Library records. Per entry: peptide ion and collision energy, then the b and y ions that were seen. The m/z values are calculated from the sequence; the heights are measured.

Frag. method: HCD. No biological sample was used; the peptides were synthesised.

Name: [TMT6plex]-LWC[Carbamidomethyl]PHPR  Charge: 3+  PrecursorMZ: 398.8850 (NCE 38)
175.119 50% "y1"
205.119 8% "y3²⁺"
253.645 7% "y4²⁺"
272.172 100% "y2"
343.254 81% "b1"
409.231 24% "y3"
506.283 72% "y4"
529.334 37% "b2"
666.314 7% "y5"
689.364 19% "b3"
852.393 6% "y6"

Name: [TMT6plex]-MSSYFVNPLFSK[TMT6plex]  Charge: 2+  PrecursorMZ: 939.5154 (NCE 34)
361.211 34% "b1"
376.276 30% "y1"
448.243 24% "b2"
463.308 48% "y2"
535.275 27% "b3"
610.376 41% "y3"
698.338 44% "b4"
723.460 7% "y4"
820.513 100% "y5"
845.406 71% "b5"
934.556 55% "y6"
944.475 58% "b6"
1033.624 20% "y7"
1058.518 67% "b7"
1155.571 4% "b8"
1180.693 16% "y8"
1268.655 12% "b9"
1343.756 8% "y9"
1415.723 7% "b10"
1430.788 7% "y10"
1502.755 2% "b11"
1517.820 10% "y11"

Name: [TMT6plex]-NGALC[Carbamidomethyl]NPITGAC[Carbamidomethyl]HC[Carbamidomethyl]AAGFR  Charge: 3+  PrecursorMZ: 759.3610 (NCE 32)
175.119 16% "y1"
344.213 3% "b1"
379.209 6% "y3"
401.235 2% "b2"
409.690 7% "y7²⁺"
450.246 5% "y4"
472.272 23% "b3"
489.705 5% "y8²⁺"
521.283 10% "y5"
525.224 2% "y9²⁺"
553.735 9% "y10²⁺"
585.356 31% "b4"
604.258 17% "y11²⁺"
681.314 15% "y6"
709.327 17% "y13²⁺"
745.386 28% "b5"
818.373 17% "y7"
859.429 100% "b6"
878.400 3% "b14²⁺"
956.482 2% "b7"
978.403 15% "y8"
1049.440 9% "y9"
1069.566 8% "b8"
1106.462 38% "y10"
1170.614 4% "b9"
1207.510 74% "y11"
1298.672 4% "b11"
1320.594 7% "y12"
1417.646 11% "y13"
1458.703 2% "b12"

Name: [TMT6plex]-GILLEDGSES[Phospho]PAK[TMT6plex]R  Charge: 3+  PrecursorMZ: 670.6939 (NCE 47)
175.119 56% "y1"
266.692 6% "y2²⁺"
287.192 69% "b1"
302.211 2% "y3²⁺"
350.737 53% "y4²⁺"
400.276 100% "b2"
513.360 87% "b3"
532.377 2% "y2"
626.444 28% "b4"
700.467 5% "y4"
755.486 11% "b5"
870.513 14% "b6"
927.535 4% "b7"
1014.567 2% "b8"

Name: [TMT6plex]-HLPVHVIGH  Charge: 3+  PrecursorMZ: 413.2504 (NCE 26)
156.077 100% "y1"
184.118 3% "b1²⁺"
213.098 27% "y2"
240.660 7% "b2²⁺"
281.658 42% "y5²⁺"
289.187 18% "b3²⁺"
326.182 28% "y3"
338.721 6% "b4²⁺"
367.229 43% "b1"
379.719 16% "y7²⁺"
425.251 30% "y4"
436.261 2% "y8²⁺"
456.784 16% "b6²⁺"
480.313 89% "b2"
513.327 8% "b7²⁺"
541.837 12% "b8²⁺"
562.310 33% "y5"
577.366 6% "b3"
661.378 7% "y6"
676.434 59% "b4"
758.431 11% "y7"
813.493 2% "b5"